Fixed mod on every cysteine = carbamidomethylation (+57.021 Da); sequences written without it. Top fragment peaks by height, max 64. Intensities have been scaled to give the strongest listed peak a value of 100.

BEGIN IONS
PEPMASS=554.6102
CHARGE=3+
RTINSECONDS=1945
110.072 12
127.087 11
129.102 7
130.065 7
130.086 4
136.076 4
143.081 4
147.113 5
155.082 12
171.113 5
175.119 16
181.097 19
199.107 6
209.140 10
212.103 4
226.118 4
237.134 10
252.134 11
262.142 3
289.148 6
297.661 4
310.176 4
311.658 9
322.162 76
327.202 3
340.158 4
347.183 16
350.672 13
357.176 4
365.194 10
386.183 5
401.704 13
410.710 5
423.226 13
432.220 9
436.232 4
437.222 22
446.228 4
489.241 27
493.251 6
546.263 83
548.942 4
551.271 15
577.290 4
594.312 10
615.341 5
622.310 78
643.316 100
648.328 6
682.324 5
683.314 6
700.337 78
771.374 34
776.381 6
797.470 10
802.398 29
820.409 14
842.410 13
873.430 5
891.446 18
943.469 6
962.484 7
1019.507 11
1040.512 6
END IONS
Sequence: HVQWAPTAAGPGGGAER, 99%
PTMs: none; Formula: C72H108N24O22; Monoisotopic mass: 1660.8070 Da; Precursor error: +1.1 ppm; Explained intensity: 87%; From protein: Peroxisomal leader peptide-processing protease (TYSND1, Q2T9J0); Location: 84-100; Protein's organism: Homo sapiens; Precursor neutral mass: 1660.809 Da
Fragment matches: 110.072 = immonium H, 127.087 = GP-CO internal, 143.081 = AA internal, 155.082 = GP internal, 171.113 = PT-CO internal, 175.119 = y1, 181.097 = PT-H2O internal, 199.107 = PT internal, 209.140 = a2, 212.103 = GPG internal, 226.118 = AGP internal, 237.134 = b2, 311.658 = b5^2, 322.162 = y7^2, 347.183 = b3-H2O, 350.672 = y8^2, 365.194 = b3, 386.183 = QWA internal, 401.704 = b7-H2O^2, 410.710 = b7^2, 432.220 = y4, 437.222 = b8-H2O^2, 446.228 = b8^2, 489.241 = y5, 546.263 = y6, 551.271 = b4, 594.312 = a5, 622.310 = b5, 643.316 = y7, 682.324 = y8-H2O, 683.314 = y8-NH3, 700.337 = y8, 771.374 = y9, 802.398 = b7-H2O, 820.409 = b7, 842.410 = y10, 873.430 = b8-H2O, 891.446 = b8, 962.484 = b9, 1019.507 = b10, 1040.512 = y12

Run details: The sample material stems from Homo sapiens. The technique used to fragment the peptides was HCD.